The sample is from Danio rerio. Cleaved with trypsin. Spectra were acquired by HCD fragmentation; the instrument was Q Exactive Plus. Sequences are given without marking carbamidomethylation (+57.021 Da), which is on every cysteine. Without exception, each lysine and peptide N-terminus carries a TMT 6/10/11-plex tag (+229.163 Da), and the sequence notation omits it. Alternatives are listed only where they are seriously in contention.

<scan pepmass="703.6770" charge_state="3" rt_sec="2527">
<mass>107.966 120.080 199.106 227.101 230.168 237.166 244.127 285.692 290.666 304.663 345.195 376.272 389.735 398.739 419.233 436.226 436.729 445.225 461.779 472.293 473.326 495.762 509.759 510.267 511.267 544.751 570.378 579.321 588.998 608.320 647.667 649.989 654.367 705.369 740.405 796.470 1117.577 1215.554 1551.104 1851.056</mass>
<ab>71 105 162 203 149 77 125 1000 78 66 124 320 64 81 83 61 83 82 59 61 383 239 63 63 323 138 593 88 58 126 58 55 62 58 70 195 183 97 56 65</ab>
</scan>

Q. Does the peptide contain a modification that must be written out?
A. Yes, it has phosphorylation on S3 and phosphorylation on S7.

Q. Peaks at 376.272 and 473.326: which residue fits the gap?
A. The gap comes to 97.054. The residue that fits is proline (P), residue mass 97.053.

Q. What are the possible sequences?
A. DPS(ph)PPPS(ph)FVPEPPK
Estimated probability: 0.99

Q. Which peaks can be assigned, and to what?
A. y1 at 376.272, y2 at 473.326, y2++ at 237.166, y3 at 570.378, y3++ at 285.692, y5 at 796.470, y5++ at 398.739, b1 at 345.195, y5-H2O++ at 389.735, b3-H3PO4 at 511.267, b4-H3PO4 at 608.320, b5-H3PO4 at 705.369, b9-H3PO4 at 1215.554, int PE-CO at 199.106, int PE at 227.101, imm F at 120.080, cleaved tag at 230.168

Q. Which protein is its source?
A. Tight junction protein ZO-2a isoform X1 (tjp2a, A0A8M3B637), residues 1091 to 1104.